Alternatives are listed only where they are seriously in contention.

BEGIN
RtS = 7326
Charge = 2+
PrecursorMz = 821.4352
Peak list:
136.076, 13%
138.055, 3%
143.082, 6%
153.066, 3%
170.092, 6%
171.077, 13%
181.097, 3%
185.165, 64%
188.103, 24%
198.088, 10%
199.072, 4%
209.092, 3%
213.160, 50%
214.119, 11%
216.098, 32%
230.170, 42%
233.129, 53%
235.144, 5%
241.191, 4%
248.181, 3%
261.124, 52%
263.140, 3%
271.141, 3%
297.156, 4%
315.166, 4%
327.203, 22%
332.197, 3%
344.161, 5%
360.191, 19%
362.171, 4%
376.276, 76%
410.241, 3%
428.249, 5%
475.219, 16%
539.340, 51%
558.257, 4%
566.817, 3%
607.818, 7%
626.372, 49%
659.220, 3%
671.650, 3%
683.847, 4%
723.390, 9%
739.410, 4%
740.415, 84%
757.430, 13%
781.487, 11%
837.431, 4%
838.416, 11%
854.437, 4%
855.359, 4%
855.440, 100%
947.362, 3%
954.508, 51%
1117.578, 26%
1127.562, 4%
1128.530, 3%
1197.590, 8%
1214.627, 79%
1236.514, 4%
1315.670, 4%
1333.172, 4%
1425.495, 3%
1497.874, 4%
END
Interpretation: LVNTPYVDNSYK(+229.16)
ID confidence: 99%
Formula: C72[13C]4H117N16[15N]O23; Calculated monoisotopic mass: 1640.8613 Da; Backbone bonds with an ion: 10 of 11; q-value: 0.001; Protein: Serine beta-lactamase-like protein LACTB, mitochondrial (LACTB, P83111); Residues: 383-394; Order not shown by the fragments: L1-V2
Peak identities:
y1 376.276
y2 539.340
y3 626.372
y4 740.415
y5 855.440
y6 954.508
y7 1117.578
y8 1214.627
y8++ 607.818
y9 1315.670
b2 213.160
b3 327.203
b4 428.249
y4-NH3 723.390
y5-H2O 837.431
y5-NH3 838.416
y8-NH3 1197.590
b4-H2O 410.241
a2 185.165
internal NT-CO 188.103
internal NT-H2O 198.088
internal VN 214.119
internal NT 216.098
internal PY-CO 233.129
internal YV-CO 235.144
internal PY 261.124
internal YV 263.140
internal VNT-H2O 297.156
internal VNT 315.166
internal TPY-H2O 344.161
internal PYV 360.191
internal TPY 362.171
internal PYVD 475.219
Y immonium 136.076
cleaved tag 230.170

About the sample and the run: The sample analysed here came from Homo sapiens. Sample details: material: lung tissue; clinical group: never-smoker lung adenocarcinoma without EGFR or ALK alteration; extract: tryptic peptides, high-pH reversed-phase fraction, global proteome; fraction: 11. The enzyme used for digestion was trypsin. Which instrument and fragmentation? Q Exactive and HCD.